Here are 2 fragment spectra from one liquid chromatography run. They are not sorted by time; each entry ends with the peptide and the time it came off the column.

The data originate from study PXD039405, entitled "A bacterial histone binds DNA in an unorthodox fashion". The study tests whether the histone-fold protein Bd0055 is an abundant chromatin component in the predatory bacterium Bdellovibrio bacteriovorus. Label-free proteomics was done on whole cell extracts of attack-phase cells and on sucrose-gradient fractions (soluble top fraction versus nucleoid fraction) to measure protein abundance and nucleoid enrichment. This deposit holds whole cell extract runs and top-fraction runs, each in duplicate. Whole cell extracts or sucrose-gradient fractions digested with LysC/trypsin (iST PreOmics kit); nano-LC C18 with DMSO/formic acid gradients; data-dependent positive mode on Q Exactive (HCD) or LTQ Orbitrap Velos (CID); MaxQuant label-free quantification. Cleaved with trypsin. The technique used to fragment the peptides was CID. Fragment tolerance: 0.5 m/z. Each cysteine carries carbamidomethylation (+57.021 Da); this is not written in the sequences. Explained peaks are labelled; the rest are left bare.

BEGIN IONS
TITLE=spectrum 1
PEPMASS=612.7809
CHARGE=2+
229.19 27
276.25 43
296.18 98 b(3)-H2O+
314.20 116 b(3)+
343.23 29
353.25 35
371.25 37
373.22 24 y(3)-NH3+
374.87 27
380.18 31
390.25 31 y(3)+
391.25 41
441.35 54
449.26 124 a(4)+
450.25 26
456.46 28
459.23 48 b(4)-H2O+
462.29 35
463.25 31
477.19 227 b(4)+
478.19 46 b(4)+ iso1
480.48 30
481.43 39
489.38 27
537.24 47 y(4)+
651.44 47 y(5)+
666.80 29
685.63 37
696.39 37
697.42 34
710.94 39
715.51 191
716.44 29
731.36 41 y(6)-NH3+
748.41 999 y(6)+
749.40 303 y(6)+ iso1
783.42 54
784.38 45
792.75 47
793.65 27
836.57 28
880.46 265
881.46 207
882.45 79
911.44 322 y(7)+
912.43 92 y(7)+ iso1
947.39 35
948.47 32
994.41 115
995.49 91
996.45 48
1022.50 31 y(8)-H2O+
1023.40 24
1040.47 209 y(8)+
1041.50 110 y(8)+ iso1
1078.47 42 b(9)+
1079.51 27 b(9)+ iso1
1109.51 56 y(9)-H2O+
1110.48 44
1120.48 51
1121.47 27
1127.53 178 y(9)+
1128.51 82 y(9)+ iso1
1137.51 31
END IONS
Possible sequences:
1. PSEYPNFQDK, high
Eluted at 65.2 min

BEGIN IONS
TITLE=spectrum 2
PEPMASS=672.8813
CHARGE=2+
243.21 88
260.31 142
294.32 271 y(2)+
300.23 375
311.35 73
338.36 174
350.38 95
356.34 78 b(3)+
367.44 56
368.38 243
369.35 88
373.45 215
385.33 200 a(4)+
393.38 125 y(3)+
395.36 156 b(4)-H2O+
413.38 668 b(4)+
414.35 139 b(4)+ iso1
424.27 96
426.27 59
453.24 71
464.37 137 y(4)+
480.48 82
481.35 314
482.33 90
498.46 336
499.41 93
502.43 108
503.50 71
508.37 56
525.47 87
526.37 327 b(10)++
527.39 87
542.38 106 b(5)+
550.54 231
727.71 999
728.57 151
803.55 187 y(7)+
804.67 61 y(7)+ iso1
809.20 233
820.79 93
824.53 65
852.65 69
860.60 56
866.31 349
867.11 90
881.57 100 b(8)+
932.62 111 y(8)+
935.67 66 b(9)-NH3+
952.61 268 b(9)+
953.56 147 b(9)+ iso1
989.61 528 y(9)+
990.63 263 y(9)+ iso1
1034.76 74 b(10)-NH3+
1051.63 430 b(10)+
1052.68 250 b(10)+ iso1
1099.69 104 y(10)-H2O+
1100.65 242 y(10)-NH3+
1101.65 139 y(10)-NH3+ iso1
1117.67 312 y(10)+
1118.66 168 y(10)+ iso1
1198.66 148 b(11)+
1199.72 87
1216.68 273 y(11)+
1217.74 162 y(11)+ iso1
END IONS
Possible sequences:
1. KVQGEEPLAVFK, high
Eluted at 74.5 min